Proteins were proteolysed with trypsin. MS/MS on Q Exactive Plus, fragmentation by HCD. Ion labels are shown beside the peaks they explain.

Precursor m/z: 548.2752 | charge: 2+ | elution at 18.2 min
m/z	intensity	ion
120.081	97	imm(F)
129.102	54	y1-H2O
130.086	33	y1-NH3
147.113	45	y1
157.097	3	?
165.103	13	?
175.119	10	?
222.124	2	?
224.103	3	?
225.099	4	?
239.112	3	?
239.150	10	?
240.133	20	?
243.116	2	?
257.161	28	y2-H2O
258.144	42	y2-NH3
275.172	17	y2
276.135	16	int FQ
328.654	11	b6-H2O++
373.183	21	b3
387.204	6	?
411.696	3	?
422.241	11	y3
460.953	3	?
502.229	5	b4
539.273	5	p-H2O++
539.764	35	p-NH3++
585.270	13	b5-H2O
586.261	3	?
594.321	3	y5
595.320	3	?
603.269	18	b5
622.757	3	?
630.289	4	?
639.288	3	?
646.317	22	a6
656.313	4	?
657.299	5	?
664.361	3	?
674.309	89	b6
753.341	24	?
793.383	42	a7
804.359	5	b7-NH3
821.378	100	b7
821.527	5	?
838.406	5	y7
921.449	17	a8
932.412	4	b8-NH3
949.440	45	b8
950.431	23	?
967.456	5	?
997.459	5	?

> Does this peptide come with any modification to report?
Modifications to report: none.

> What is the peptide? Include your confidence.
RTDETAFQK
Chance of being right: 99%

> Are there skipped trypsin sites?
The enzyme failed to cut after R1, giving a count of 1.

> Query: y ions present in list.
y1, y2, y3, y5 and y7.

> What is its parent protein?
Protein S100-A4 (S100A4, P35466), residues 49 to 57.

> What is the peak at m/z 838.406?
m/z 838.406 corresponds to y7, i.e. the last 7 residues (DETAFQK), charge 1+.